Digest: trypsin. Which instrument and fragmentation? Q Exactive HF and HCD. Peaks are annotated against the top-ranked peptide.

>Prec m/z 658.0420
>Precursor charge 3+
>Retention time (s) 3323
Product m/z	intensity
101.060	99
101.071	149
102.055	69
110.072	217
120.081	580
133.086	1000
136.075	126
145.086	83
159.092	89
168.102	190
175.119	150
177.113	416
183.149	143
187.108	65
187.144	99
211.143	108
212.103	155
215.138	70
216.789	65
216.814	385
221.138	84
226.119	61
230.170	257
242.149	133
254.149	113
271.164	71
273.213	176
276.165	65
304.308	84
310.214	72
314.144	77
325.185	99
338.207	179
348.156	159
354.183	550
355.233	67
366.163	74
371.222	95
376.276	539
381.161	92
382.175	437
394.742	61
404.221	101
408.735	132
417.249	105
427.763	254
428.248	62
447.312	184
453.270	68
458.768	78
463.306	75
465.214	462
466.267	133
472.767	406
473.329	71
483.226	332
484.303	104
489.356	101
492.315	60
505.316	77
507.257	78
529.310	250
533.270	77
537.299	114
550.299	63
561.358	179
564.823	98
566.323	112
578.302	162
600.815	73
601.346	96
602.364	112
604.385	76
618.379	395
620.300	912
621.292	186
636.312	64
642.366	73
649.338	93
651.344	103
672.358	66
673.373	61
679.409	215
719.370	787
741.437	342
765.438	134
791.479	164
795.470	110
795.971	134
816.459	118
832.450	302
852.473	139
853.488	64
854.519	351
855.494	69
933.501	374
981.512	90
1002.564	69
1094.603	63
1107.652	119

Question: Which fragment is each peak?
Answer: a1 101.071; imm(E) 102.055; imm(F) 120.081; tag ion 230.170; b2 242.149; b3-NH3 338.207; b3 355.233; y1 376.276; y2 447.312; b4-NH3 466.267; b5-NH3 537.299; y3 561.358; y4-NH3 601.346; y4 618.379; b6-NH3 651.344; b7 765.438; y6 852.473; y7 981.512; y8 1094.603

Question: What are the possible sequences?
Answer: QLLQANPILESFGNAK[+229.1629] 99%

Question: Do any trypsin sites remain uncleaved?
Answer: Zero missed sites.

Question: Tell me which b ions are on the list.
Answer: b2, b3 and b7.

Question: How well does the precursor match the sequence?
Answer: The theoretical value, m/z 658.0403, yields a relative error of +2.5 ppm.

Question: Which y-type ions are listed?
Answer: y1, y2, y3, y4, y6, y7 and y8.